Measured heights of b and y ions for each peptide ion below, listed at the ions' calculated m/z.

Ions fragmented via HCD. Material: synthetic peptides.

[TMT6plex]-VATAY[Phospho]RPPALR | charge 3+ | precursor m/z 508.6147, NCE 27
```
175.119 (Intensität 48) "y1"
277.176 (Intensität 17) "y5^2"
288.203 (Intensität 9) "y2"
329.239 (Intensität 8) "b1"
355.227 (Intensität 2) "y6^2"
359.240 (Intensität 2) "y3"
400.276 (Intensität 5) "b2"
456.293 (Intensität 7) "y4"
476.742 (Intensität 3) "y7^2"
486.249 (Intensität 100) "b6^2"
501.323 (Intensität 6) "b3"
512.260 (Intensität 4) "y8^2"
534.776 (Intensität 5) "b7^2"
553.346 (Intensität 55) "y5"
562.784 (Intensität 6) "y9^2"
572.361 (Intensität 11) "b4"
583.302 (Intensität 4) "b8^2"
598.303 (Intensität 20) "y10^2"
618.821 (Intensität 23) "b9^2"
675.363 (Intensität 45) "b10^2"
```

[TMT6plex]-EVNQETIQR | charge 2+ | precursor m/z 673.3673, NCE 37
```
175.119 (Intensität 73) "y1"
303.178 (Intensität 14) "y2"
359.213 (Intensität 72) "b1"
416.262 (Intensität 8) "y3"
458.281 (Intensität 31) "b2"
517.309 (Intensität 44) "y4"
572.324 (Intensität 40) "b3"
646.352 (Intensität 11) "y5"
700.383 (Intensität 59) "b4"
774.410 (Intensität 14) "y6"
829.425 (Intensität 86) "b5"
888.453 (Intensität 49) "y7"
930.473 (Intensität 100) "b6"
987.522 (Intensität 68) "y8"
1043.557 (Intensität 33) "b7"
1171.616 (Intensität 44) "b8"
```

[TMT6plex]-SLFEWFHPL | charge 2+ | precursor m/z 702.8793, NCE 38
```
229.155 (Intensität 100) "y2"
257.145 (Intensität 5) "y4^2"
317.202 (Intensität 10) "b1"
366.214 (Intensität 7) "y3"
430.286 (Intensität 17) "b2"
577.355 (Intensität 15) "b3"
588.806 (Intensität 3) "b7^2"
706.397 (Intensität 74) "b4"
892.477 (Intensität 48) "b5"
1039.545 (Intensität 27) "b6"
1176.604 (Intensität 2) "b7"
```

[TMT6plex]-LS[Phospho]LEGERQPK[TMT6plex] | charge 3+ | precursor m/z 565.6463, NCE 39
```
237.168 (Intensität 15) "y2^2"
343.254 (Intensität 19) "b1"
376.276 (Intensität 39) "y1"
379.248 (Intensität 24) "y4^2"
472.280 (Intensität 59) "y6^2"
473.328 (Intensität 100) "y2"
536.801 (Intensität 6) "y7^2"
593.343 (Intensität 15) "y8^2"
601.387 (Intensität 9) "y3"
752.379 (Intensität 3) "b4"
```